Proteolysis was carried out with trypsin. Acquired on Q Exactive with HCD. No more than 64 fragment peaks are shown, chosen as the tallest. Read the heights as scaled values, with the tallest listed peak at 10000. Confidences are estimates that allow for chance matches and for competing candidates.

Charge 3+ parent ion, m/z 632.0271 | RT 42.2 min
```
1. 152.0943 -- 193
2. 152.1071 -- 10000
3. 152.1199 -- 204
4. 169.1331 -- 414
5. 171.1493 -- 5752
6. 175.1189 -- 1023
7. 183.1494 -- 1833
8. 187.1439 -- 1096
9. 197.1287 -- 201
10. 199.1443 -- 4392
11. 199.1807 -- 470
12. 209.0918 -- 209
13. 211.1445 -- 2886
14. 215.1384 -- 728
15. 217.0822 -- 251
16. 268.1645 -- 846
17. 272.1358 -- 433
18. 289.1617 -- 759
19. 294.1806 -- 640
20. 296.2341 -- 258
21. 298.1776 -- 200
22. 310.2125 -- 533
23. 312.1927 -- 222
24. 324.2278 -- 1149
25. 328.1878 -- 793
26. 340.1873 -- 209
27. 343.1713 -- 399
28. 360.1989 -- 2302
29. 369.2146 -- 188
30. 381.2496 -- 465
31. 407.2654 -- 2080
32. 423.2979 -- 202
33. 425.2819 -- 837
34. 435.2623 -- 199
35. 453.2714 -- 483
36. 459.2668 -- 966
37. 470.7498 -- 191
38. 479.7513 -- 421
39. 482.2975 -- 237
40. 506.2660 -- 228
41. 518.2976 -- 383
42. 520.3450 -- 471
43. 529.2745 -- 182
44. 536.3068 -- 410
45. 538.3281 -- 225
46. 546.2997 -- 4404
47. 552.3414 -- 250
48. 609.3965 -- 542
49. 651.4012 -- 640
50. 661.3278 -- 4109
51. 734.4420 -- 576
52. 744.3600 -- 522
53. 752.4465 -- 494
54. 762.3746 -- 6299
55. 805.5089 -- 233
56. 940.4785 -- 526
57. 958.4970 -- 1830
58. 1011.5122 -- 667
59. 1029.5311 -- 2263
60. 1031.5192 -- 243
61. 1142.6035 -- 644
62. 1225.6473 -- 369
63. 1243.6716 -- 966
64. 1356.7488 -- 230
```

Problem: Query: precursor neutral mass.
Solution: (m/z − 1.00728) × 3 = 1893.059 Da.

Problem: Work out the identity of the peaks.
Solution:
175.1189 → y1 +R
289.1617 → y2 +N
360.1989 → y3 +A
459.2668 → y4 +V
546.2997 → y5 +S
661.3278 → y6 +D
762.3746 → y7 +T
958.4970 → y8 +K(+68.03)
479.7513 → y8++
1029.5311 → y9 +A
1243.6716 → y11 +TL
1356.7488 → y12 +I
199.1443 → b2 +VV
328.1878 → b3 +E
538.3281 → b5 +PL
651.4012 → b6 +I
272.1358 → y2-NH3
343.1713 → y3-NH3
529.2745 → y5-NH3
744.3600 → y7-H2O
940.4785 → y8-H2O
470.7498 → y8-H2O++
1011.5122 → y9-H2O
506.2660 → y9-H2O++
1225.6473 → y11-H2O
734.4420 → b7-H2O
171.1493 → a2
183.1494 → internal PL-CO
187.1439 → internal IT-CO
197.1287 → internal IT-H2O
211.1445 → internal PL
215.1384 → internal IT
217.0822 → internal TD
268.1645 → internal AK(+68.03)
298.1776 → internal K(+68.03)T
324.2278 → internal PLI
340.1873 → internal EPL
369.2146 → internal AK(+68.03)T
381.2496 → internal LAK(+68.03)
453.2714 → internal EPLI
482.2975 → internal TLAK(+68.03)
609.3965 → internal PLITLA

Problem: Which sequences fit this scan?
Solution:
1. VVEPLITLAK(+68.03)TDSVANR, probability 0.99